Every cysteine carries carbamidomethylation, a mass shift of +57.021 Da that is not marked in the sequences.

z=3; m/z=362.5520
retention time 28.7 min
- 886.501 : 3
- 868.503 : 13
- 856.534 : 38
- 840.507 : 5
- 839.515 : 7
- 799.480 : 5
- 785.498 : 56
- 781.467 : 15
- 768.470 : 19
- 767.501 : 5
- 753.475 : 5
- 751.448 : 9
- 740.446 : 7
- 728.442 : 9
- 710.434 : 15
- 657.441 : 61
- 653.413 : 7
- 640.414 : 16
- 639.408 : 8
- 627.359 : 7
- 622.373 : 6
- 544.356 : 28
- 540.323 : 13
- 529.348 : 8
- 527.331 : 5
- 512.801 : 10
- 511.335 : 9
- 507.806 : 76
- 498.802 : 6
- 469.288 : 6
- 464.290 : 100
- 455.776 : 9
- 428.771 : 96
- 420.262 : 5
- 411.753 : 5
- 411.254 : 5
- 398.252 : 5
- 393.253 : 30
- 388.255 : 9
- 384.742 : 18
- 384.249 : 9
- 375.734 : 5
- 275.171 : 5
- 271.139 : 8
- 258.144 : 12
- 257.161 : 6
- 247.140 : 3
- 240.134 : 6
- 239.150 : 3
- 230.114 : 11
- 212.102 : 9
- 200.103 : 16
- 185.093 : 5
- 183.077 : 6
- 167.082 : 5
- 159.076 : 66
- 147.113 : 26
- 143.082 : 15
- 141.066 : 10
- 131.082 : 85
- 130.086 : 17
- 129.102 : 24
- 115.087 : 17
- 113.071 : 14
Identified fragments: {"147.113": "y1 +K", "275.171": "y2 +Q", "388.255": "y3 +I", "544.356": "y4 +R", "657.441": "y5 +L", "785.498": "y6 +Q", "393.253": "y6++", "856.534": "y7 +A", "428.771": "y7++", "464.290": "y8++ +A", "507.806": "y9++ +S", "159.076": "b2 +AS", "230.114": "b3 +A", "129.102": "y1-H2O", "130.086": "y1-NH3", "257.161": "y2-H2O", "258.144": "y2-NH3", "527.331": "y4-NH3", "640.414": "y5-NH3", "768.470": "y6-NH3", "384.742": "y6-NH3++", "839.515": "y7-NH3", "420.262": "y7-NH3++", "455.776": "y8-NH3++", "498.802": "y9-H2O++", "141.066": "b2-H2O", "212.102": "b3-H2O", "131.082": "a2", "115.087": "AA-CO internal", "143.082": "AA internal", "200.103": "AQ internal", "271.139": "AAQ internal", "398.252": "QLR internal", "469.288": "AQLR internal", "511.335": "QLRI internal"}
Call: ASAAQLRIQK, very high, 99%
Mass error: -1.0 ppm; Explained intensity: 81%; Bond coverage: 9 of 9; Measured neutral mass: 1084.634 Da; Residues whose order the peaks leave open: none

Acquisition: The material is from Homo sapiens. The protease used was trypsin. Dissociation method: HCD.